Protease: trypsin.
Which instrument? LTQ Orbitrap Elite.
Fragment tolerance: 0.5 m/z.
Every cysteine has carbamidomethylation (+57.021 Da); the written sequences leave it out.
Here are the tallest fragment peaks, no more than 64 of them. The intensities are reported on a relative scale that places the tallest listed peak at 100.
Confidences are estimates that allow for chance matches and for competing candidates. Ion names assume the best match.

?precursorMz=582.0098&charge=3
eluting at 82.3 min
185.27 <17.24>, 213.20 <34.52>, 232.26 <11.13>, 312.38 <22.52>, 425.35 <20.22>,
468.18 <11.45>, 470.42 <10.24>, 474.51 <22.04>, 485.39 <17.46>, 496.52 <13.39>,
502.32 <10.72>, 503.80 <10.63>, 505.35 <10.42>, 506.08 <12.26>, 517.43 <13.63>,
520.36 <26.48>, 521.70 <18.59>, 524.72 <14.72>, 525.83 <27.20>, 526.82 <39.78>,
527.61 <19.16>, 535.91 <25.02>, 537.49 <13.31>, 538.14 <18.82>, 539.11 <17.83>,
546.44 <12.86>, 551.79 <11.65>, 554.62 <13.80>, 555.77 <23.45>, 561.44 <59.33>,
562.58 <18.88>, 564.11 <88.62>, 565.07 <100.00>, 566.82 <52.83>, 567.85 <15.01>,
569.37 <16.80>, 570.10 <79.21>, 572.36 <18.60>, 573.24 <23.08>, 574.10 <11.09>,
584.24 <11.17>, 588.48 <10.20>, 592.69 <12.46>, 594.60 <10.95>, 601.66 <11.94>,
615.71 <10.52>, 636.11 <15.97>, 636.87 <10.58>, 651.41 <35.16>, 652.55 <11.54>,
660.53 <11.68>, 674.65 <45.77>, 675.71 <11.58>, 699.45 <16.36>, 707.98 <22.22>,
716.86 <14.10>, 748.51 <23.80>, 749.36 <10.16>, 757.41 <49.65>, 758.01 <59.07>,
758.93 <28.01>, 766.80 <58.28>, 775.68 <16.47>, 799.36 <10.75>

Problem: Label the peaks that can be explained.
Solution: a2 185.27; b2 213.20; b3 312.38; b4 425.35; y4 474.51; b10²⁺ 485.39; b5 496.52; b11-H2O²⁺ 526.82; b11²⁺ 535.91; y5 561.44; y5 M+1 562.58; b12²⁺ 592.69; b13²⁺ 636.11; y13²⁺ 660.53; y6 674.65; y6 M+1 675.71; y15²⁺ 766.80; y7 775.68

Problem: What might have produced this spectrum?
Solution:
1) VLVIASIDGTTLSDVLK (prob. 0.99)

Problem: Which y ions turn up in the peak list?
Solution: y4, y5, y6, y7, y13 and y15.

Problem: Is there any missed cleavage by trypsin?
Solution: Missed cleavages: none.

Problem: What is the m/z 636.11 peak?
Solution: m/z 636.11 is labelled b13²⁺, which refers to the first 13 residues (VLVIASIDGTTLS), charge 2+.